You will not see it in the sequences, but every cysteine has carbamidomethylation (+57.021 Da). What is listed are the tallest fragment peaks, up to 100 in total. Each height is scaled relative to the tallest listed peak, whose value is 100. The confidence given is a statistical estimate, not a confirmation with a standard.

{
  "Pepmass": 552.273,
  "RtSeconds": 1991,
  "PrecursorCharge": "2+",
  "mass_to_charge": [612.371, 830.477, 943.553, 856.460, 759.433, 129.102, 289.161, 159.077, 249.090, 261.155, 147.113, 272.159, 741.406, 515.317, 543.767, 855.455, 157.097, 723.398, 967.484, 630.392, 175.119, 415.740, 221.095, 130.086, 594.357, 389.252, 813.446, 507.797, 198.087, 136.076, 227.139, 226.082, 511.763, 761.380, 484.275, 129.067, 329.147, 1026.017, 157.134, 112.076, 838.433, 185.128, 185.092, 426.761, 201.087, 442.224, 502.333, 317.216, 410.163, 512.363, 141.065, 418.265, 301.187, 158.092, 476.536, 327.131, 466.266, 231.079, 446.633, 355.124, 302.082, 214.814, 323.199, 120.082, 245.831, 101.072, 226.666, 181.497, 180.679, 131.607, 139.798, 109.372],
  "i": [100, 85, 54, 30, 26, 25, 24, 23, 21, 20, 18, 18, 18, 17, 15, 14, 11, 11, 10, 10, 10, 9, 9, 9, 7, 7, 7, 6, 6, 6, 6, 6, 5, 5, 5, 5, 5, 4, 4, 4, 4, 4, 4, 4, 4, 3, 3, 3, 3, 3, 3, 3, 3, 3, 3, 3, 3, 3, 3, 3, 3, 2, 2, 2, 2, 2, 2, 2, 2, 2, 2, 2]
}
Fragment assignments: 129.102 y1-H2O | 130.086 y1-NH3 | 147.113 y1 | 185.092 b2-CH4SO | 221.095 a2 | 231.079 b2-H2O | 249.090 b2 | 317.216 y3 | 418.265 y4 | 466.266 int PPTGL | 515.317 y5 | 543.767 precursor-NH3++ | 594.357 y6-H2O | 612.371 y6 | 723.398 y7-H2O | 741.406 y7 | 838.433 y8-NH3 | 855.455 y8
Rank 1: M(+15.99)TNEPPTGLK
How sure: very strong, 99%
Monoisotopic mass: 1102.5329 Da | Matched intensity: 37% | Backbone bonds with an ion: 7 of 9 | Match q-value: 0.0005 | Neutral mass: 1102.531 Da | Order not fixed by the main ion series: M1-T2, G8-L9
Probable co-eluting peptide: SAIAEQLNKK (2+, m/z 551.32): 159.077 b2 | 272.159 b3 | 389.252 y3 | 502.333 y4 | 630.392 y5 | 759.433 y6 | 830.477 y7 | 943.553 y8

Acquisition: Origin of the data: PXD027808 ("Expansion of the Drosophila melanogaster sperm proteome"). Organism(s): Drosophila melanogaster. Recorded for this sample: strain: w1118; material: sperm from seminal vesicles; time: 7 days old; medium: cornmeal medium. Digestion was done with trypsin. Acquired on Q Exactive.